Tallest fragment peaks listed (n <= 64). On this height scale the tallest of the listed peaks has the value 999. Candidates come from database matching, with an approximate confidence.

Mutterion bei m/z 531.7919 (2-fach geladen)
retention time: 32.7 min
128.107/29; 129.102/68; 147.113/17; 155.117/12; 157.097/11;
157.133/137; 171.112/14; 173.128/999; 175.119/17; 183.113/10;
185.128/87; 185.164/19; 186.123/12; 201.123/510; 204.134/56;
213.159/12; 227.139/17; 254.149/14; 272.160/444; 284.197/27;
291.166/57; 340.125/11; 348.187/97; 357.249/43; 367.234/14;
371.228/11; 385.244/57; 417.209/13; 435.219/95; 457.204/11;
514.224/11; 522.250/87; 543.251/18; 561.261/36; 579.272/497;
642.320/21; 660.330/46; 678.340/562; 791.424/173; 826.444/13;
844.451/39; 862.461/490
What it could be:
1. TVAIVGSSGSGK, probability 90%
2. TVALVGSSGSGK, probability 10%
Modified residues: none
Chemical formula: C44H79N13O17
Precursor mass error: -2.3 ppm
Bonds covered: 10 of 11
Measured neutral mass: 1061.569 Da
Order taken from the database: T1-V2
Fragment annotation for the leading candidate:
mz,ion
173.128,a2
678.340,y8
201.123,b2
579.272,y7
862.461,y10
272.160,b3
791.424,y9
157.133,AI-CO internal
348.187,y4
435.219,y5
185.128,AI internal
522.250,y6
129.102,y1-H2O
385.244,b4
291.166,y3
204.134,y2
660.330,y8-H2O
357.249,a4
844.451,y10-H2O
561.261,y7-H2O
284.197,VAI internal
185.164,IV-CO internal
147.113,y1
367.234,b4-H2O
254.149,b3-H2O
171.112,VA internal
417.209,y5-H2O
213.159,IV internal
186.123,y2-H2O
157.097,VG internal
183.113,b2-H2O

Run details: Biological source: Marchantia polymorpha. The peptides result from digestion with trypsin. Instrument: Orbitrap Exploris 480 (fragmentation by HCD).